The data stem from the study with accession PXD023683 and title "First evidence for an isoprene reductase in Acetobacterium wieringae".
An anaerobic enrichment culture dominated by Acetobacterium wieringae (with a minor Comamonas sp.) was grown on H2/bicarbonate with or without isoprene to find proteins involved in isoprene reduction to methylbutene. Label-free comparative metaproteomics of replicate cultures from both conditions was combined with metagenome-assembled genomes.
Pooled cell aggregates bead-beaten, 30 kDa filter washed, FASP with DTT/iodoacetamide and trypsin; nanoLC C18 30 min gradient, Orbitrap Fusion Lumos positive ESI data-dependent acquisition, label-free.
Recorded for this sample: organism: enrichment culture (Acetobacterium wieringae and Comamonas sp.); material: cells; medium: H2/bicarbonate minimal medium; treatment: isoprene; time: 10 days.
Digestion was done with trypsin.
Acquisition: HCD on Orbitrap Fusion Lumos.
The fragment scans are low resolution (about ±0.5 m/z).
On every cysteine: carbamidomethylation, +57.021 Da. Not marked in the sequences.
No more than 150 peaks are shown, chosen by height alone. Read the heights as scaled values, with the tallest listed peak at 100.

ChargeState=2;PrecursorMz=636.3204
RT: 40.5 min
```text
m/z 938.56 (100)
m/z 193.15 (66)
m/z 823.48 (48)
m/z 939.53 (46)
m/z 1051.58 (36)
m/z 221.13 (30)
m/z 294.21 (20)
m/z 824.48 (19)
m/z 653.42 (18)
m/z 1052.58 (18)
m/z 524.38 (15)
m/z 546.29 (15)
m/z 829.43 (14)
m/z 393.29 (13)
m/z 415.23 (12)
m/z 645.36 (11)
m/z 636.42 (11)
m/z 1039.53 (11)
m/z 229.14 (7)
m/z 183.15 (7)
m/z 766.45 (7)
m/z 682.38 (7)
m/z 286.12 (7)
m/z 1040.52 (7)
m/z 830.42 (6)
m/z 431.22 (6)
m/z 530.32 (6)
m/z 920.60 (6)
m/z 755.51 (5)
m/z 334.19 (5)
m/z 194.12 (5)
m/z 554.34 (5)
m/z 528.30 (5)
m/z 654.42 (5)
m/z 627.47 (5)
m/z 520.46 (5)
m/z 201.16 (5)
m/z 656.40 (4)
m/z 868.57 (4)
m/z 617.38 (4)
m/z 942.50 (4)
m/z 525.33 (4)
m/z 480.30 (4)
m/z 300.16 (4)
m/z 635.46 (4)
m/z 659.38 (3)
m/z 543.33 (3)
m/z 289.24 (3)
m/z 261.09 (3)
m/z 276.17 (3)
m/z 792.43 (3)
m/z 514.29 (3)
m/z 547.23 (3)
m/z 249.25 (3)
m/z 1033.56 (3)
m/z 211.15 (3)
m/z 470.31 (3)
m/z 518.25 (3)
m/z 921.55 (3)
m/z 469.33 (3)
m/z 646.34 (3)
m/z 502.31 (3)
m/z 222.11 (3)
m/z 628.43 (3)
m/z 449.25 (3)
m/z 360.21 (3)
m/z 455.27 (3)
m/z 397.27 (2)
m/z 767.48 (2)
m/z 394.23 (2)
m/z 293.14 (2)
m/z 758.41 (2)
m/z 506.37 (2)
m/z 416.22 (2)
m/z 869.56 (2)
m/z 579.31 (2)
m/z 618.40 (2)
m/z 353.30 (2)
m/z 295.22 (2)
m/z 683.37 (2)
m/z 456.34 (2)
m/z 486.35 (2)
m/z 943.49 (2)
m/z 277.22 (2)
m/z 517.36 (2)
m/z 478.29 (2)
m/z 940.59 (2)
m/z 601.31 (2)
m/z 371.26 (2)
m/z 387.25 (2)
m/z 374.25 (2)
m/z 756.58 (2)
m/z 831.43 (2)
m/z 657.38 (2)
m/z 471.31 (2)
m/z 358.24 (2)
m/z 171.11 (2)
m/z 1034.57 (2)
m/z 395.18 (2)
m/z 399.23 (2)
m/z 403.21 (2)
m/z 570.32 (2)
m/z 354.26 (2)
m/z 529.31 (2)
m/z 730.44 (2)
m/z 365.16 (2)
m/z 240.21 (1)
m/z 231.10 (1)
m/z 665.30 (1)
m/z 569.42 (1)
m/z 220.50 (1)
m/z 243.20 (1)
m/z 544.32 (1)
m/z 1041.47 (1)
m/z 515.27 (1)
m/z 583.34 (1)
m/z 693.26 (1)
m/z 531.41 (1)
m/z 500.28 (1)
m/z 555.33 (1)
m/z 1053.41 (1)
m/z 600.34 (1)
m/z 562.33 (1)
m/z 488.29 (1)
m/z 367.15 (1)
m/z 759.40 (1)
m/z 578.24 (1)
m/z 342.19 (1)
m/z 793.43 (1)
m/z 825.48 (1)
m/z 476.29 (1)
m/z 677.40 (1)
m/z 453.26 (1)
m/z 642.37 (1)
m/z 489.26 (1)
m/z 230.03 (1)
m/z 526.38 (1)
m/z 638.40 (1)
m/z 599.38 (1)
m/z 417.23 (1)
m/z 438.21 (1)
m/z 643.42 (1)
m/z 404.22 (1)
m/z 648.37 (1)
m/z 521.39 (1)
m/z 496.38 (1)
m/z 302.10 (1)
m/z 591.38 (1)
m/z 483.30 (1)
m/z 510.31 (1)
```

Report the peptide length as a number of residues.
Length: 11 residues.

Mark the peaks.
193.15 = a2+; 221.13 = b2+; 276.17 = y2-H2O+; 294.21 = y2+; 334.19 = b3+; 393.29 = y3+; 394.23 = y3+ 13C; 431.22 = b4-H2O+; 449.25 = b4+; 524.38 = y4+; 525.33 = y4+ 13C; 653.42 = y5+; 654.42 = y5+ 13C; 766.45 = y6+; 767.48 = y6+ 13C; 823.48 = y7+; 824.48 = y7+ 13C; 938.56 = y8+; 939.53 = y8+ 13C; 1033.56 = y9-H2O+; 1051.58 = y9+; 1052.58 = y9+ 13C

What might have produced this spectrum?
GYIDGLEMVFK
ID confidence: 0.99

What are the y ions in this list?
y2, y3, y4, y5, y6, y7, y8 and y9.

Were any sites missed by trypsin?
It has none.

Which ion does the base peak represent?
The signal at m/z 938.56 corresponds to y8+, namely the last 8 residues (DGLEMVFK), charge 1+.